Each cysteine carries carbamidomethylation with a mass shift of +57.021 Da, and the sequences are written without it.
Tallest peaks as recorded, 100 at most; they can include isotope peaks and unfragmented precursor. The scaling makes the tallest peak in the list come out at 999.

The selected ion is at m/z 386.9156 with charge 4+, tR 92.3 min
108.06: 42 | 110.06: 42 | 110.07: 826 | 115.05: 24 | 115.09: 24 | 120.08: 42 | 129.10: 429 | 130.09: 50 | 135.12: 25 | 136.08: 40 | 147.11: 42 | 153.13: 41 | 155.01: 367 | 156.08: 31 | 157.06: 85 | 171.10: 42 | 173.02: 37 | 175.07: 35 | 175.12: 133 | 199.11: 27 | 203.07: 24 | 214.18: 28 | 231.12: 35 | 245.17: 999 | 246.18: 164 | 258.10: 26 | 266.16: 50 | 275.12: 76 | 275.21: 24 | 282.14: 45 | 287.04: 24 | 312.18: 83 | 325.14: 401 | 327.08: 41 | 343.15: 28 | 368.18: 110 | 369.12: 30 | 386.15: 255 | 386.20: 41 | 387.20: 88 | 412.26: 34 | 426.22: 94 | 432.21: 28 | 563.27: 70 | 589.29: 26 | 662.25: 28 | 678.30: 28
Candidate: SDDKHM[Oxidation]HDHNHR (confidence 99%)
Theoretical neutral mass: 1543.6335 Da
Bonds covered: 6 of 11
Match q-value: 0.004
Measured neutral mass: 1543.633 Da
Assignments: 175.12 -> y(1) | 312.18 -> y(2) | 426.22 -> y(3) | 563.27 -> y(4) | 282.14 -> y(4)²⁺ | 678.30 -> y(5) | 203.07 -> b(2) | 175.07 -> a(2) | 110.07 -> H immonium

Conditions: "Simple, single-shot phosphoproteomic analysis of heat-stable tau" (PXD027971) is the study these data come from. The study's record names Macaca mulatta and Rattus norvegicus. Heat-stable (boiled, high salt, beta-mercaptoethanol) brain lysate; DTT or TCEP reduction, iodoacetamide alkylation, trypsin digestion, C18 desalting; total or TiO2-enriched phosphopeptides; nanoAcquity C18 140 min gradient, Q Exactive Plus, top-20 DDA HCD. Sample conditions: material: dorsolateral prefrontal cortex; time: 19.5 years of age; age group: aged, low tau phosphorylation; extract: heat-stable fraction, TiO2 phosphopeptide enrichment. Proteins were proteolysed with trypsin.